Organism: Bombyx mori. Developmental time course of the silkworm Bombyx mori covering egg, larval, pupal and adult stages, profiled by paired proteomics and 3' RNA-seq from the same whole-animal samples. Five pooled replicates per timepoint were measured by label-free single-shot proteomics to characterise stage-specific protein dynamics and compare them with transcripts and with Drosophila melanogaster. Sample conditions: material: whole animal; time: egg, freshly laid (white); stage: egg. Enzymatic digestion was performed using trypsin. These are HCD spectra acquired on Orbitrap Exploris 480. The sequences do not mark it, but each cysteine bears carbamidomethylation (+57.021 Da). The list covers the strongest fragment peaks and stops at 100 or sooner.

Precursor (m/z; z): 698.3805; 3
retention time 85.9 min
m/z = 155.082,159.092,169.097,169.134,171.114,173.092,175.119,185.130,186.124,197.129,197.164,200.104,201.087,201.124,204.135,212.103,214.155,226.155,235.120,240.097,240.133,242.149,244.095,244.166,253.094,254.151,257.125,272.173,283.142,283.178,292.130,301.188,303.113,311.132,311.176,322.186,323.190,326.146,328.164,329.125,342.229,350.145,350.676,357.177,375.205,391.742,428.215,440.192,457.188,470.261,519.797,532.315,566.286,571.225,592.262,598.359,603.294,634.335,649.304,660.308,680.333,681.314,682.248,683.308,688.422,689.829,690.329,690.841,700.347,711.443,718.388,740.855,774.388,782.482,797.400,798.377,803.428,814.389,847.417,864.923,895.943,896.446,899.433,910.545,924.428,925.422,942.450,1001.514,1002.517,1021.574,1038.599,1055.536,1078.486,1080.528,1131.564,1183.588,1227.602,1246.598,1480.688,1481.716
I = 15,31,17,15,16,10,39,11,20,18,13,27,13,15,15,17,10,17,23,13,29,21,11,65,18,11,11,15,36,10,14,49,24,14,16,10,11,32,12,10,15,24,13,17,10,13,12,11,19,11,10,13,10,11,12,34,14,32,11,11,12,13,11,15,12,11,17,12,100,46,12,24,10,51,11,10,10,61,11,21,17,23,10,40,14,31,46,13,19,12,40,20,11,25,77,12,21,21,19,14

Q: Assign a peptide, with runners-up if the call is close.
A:
- KILQDIAQQLQNPNNMPK (secure)

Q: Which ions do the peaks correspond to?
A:
mz,ion
700.347,y6
244.166,y2
814.389,y7
782.482,b7
711.443,b6
942.450,y8
910.545,b8
1038.599,b9
598.359,b5
326.146,int. NPN
925.422,y8-NH3
1055.536,y9
457.188,int. PNNM
357.177,int. LQD
226.155,y2-H2O
169.134,b3-H2O++
683.308,y6-NH3
603.294,y5
350.676,y6++
391.742,b7++
328.164,int. AQQ
1021.574,b9-NH3
428.215,int. QDIA
1183.588,y10
470.261,int. ILQD
440.192,int. NPNN
797.400,y14-NH3++
375.205,y3
519.797,b9++

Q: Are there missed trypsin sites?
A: 1; cleavage was missed after K1.